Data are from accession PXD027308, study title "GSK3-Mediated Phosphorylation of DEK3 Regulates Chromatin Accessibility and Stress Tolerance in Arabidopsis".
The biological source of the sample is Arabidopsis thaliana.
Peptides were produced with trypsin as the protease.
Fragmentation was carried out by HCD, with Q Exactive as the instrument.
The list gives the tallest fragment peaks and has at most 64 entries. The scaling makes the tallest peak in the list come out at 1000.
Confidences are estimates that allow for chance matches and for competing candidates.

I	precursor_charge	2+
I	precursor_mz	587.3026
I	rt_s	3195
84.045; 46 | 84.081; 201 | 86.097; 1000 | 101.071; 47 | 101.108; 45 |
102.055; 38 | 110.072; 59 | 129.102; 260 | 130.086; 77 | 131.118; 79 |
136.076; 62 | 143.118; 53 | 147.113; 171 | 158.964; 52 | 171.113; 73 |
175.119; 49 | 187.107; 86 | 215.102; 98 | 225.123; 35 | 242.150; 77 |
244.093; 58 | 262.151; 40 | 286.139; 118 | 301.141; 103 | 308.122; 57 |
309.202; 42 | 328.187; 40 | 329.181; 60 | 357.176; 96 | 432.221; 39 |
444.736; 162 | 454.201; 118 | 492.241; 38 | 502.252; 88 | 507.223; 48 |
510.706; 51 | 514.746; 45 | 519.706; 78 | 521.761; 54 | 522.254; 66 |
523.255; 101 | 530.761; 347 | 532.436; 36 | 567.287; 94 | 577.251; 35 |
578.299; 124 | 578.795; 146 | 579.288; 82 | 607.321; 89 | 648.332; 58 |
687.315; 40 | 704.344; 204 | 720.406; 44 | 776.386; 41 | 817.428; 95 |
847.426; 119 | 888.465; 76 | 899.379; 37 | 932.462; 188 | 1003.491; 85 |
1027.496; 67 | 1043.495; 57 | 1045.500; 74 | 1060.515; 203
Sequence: unidentified